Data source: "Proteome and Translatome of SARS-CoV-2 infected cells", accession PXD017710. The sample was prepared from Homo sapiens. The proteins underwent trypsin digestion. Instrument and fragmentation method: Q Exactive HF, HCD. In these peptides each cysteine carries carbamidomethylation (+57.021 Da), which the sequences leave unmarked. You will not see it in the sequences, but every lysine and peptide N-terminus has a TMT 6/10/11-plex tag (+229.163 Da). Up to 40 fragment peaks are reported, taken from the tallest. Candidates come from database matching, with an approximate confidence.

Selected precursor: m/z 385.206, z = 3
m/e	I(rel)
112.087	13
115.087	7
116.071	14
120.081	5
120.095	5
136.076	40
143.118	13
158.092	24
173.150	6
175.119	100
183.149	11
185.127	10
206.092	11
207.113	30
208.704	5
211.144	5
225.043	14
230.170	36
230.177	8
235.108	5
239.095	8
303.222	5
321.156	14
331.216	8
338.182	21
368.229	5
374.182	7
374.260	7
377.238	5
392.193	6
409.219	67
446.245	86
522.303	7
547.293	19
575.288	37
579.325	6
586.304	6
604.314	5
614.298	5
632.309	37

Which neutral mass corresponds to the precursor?
1152.596 Da, where the mass equals 3 times (m/z − 1.00728).

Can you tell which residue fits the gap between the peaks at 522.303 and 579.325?
The gap is 57.022, which matches glycine (G), residue mass 57.021.

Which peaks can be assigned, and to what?
y1 +R (175.119) | y2 +Y (338.182) | y3 +A (409.219) | y4 +I (522.303) | y5 +G (579.325) | b1 +T (331.216) | b2 +D (446.245) | b3 +E (575.288) | b4 +G (632.309) | y1-NH3 (158.092) | y2-NH3 (321.156) | y3-NH3 (392.193) | b4-H2O (614.298) | a1 (303.222) | a3 (547.293) | a4 (604.314) | internal-IA (185.127) | internal-AY-CO (207.113) | internal-AY (235.108) | immonium R-NH3 (112.087) | immonium Y (136.076) | intact tag (230.170)

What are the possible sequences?
TDEGIAYR
Conf.: 0.99